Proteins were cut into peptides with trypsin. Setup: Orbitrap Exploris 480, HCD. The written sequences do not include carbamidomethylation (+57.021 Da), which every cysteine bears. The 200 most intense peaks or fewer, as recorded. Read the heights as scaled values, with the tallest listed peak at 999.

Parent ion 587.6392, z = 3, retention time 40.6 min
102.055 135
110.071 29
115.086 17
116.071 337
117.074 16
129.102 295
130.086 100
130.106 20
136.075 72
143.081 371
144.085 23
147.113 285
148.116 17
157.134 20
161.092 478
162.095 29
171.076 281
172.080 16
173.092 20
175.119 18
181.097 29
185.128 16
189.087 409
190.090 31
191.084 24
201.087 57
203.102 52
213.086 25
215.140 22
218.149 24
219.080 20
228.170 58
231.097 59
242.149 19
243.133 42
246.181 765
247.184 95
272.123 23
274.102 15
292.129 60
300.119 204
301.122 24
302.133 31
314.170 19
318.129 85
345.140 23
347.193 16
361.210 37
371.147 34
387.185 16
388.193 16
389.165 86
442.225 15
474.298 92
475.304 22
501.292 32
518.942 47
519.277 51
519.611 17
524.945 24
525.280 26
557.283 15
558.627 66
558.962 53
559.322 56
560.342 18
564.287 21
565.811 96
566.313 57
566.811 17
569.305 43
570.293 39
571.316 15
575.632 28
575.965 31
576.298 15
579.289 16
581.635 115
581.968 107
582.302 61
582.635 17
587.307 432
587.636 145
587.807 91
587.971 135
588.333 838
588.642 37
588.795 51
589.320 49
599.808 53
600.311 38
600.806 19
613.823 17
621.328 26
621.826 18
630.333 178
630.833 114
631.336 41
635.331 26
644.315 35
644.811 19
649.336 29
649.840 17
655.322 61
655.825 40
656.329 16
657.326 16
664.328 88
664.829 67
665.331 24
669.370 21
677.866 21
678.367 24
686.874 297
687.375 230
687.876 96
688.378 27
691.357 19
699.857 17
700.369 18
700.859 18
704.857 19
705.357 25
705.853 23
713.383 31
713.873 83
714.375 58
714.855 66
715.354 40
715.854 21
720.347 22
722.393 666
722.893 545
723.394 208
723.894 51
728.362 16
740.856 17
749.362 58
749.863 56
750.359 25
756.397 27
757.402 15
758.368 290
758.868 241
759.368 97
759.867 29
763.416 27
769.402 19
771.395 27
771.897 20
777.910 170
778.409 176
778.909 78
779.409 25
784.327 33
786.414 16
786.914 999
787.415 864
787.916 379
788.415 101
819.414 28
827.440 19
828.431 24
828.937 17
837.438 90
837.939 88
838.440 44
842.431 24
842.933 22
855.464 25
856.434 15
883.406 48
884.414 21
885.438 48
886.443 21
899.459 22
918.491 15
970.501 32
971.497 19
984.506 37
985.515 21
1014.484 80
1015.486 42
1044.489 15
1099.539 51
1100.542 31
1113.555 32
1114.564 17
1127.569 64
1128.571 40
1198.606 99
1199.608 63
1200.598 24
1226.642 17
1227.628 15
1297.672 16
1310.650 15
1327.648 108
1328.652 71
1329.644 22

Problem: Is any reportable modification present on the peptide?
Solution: No, there is none to report.

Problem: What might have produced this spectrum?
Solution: STEALEERQKDLDVK
Chance of being right: 99%

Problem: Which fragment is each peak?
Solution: 102.055 imm. E, 129.102 y1-H2O, 130.086 y1-NH3, 130.106 y1-H2O 13C, 147.113 y1, 148.116 y1 13C, 157.134 internal-AL-CO, 161.092 a2, 162.095 a2 13C, 171.076 b2-H2O, 172.080 b2-H2O 13C, 173.092 internal-EA-CO, 185.128 internal-AL, 189.087 b2, 190.090 b2 13C, 201.087 internal-EA, 203.102 internal-TE-CO, 213.086 internal-TE-H2O, 215.140 internal-LE-CO, 228.170 y2-H2O, 231.097 internal-TE, 243.133 internal-LE, 246.181 y2, 247.184 y2 13C, 300.119 b3-H2O, 301.122 b3-H2O 13C, 302.133 internal-TEA, 314.170 internal-EAL, 318.129 b3, 361.210 y3, 389.165 b4, 501.292 y8 2+, 524.945 y13 3+, 525.280 y13 3+ 13C, 558.627 y14 3+, 558.962 y14 3+ 13C, 565.811 y9 2+, 566.313 y9 2+ 13C, 566.811 y9 2+ 13C2, 581.635 precursor-H2O 3+, 581.968 precursor-H2O 3+ 13C, 582.302 precursor-H2O 3+ 13C2, 582.635 precursor-H2O 3+ 13C3, 587.636 precursor 3+, 587.971 precursor 3+ 13C, 589.320 y5, 621.328 y10-H2O 2+, 621.826 y10-H2O 2+ 13C, 630.333 y10 2+, 630.833 y10 2+ 13C, 631.336 y10 2+ 13C2, 644.315 b11 2+, 644.811 b11 2+ 13C, 677.866 y11-H2O 2+, 678.367 y11-NH3 2+, 686.874 y11 2+, 687.375 y11 2+ 13C, 687.876 y11 2+ 13C2, 688.378 y11 2+ 13C3, 700.859 b12 2+, 713.383 y12-H2O 2+, 713.873 y12-NH3 2+, 714.375 y12-NH3 2+ 13C, 722.393 y12 2+, 722.893 y12 2+ 13C, 723.394 y12 2+ 13C2, 723.894 y12 2+ 13C3, 749.362 b13-H2O 2+, 749.863 b13-H2O 2+ 13C, 750.359 b13-H2O 2+ 13C2, 758.368 b13 2+, 758.868 b13 2+ 13C, 759.368 b13 2+ 13C2, 759.867 b13 2+ 13C3, 777.910 y13-H2O 2+, 778.409 y13-H2O 2+ 13C, 778.909 y13-H2O 2+ 13C2, 779.409 y13-H2O 2+ 13C3, 786.914 y13 2+, 787.415 y13 2+ 13C, 787.916 y13 2+ 13C2, 788.415 y13 2+ 13C3, 837.438 y14 2+, 837.939 y14 2+ 13C, 838.440 y14 2+ 13C2, 1044.489 b9